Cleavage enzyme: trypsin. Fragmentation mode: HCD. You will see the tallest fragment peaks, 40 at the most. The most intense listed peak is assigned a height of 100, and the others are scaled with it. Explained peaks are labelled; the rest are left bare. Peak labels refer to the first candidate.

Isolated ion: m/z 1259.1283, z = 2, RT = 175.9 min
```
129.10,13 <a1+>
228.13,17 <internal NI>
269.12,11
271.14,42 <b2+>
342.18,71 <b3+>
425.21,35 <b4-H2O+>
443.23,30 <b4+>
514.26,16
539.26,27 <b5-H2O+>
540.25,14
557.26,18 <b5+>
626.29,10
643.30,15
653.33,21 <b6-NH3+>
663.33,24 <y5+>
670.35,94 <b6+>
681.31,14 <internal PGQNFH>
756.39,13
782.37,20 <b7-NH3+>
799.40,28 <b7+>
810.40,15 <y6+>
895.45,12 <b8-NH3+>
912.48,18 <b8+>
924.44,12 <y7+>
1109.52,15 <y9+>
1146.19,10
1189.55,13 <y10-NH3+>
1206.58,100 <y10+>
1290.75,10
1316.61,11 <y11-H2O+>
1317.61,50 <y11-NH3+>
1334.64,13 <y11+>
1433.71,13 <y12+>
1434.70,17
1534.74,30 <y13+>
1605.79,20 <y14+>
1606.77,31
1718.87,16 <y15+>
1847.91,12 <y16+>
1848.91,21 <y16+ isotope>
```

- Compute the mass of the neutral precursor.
  2516.242 Da, where the mass equals 2 times (m/z − 1.00728).

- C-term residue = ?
  Lysine (K).

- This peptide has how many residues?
  The peptide has 22 residues.

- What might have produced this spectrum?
  (+43.01)-LNATNIELATVQPGQNFHMFTK (secure)

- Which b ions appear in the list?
  b2, b3, b4, b5, b6, b7 and b8.

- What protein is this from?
  Proteasome subunit alpha type-5 (PSMA5, P28066), residues 210 to 231.

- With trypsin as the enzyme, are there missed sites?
  Missed cleavages: none.

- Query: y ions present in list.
  y5, y6, y7, y9, y10, y11, y12, y13, y14, y15 and y16.